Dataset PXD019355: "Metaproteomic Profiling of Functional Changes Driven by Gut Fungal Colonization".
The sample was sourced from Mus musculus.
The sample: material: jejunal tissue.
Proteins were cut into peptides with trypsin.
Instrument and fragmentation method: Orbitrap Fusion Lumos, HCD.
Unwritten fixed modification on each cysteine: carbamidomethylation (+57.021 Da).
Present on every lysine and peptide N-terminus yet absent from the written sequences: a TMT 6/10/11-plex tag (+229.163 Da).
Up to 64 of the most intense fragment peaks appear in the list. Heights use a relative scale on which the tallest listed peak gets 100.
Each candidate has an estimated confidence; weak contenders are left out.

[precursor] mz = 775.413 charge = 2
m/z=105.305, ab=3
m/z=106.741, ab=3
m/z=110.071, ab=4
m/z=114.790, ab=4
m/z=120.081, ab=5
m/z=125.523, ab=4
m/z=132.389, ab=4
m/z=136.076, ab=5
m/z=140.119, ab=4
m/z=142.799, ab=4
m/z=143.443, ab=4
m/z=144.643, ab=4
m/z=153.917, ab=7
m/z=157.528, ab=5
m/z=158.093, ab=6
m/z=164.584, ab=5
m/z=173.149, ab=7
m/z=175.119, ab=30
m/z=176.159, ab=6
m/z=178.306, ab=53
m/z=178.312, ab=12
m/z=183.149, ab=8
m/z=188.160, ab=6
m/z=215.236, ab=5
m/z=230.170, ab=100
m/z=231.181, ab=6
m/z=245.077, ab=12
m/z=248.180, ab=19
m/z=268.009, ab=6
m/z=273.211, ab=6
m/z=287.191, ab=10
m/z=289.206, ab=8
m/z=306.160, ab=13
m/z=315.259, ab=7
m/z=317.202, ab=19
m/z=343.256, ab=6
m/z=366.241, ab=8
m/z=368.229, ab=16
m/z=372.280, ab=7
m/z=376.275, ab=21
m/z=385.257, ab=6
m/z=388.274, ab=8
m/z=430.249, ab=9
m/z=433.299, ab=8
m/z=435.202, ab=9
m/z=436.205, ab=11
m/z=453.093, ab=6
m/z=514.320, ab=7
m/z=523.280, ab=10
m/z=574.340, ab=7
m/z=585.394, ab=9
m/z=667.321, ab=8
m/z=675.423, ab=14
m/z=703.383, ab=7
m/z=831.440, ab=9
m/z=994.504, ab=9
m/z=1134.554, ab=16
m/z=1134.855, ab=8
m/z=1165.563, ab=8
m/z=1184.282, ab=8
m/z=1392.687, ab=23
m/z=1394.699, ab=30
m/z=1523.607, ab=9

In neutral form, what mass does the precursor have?
1548.811 Da; that is (m/z − 1.00728) times 2.

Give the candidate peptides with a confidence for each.
SVTGEQYGNPIR (firm)

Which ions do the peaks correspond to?
136.076: Y immonium | 158.093: y1-NH3 | 175.119: y1 | 230.170: intact tag | 289.206: a1 | 317.202: b1 | 368.229: y3-NH3 | 385.257: y3 | 388.274: a2 | 574.340: b4 | 703.383: b5 | 831.440: b6 | 994.504: b7 | 1134.554: y10 | 1165.563: b9

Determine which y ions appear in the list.
y1, y3 and y10.

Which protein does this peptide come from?
Stromal cell-derived factor 2-like protein 1 (Sdf2l1, Q9ESP1), residues 172 to 183.

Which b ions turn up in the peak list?
b1, b4, b5, b6, b7 and b9.

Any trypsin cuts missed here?
Missed sites: 0.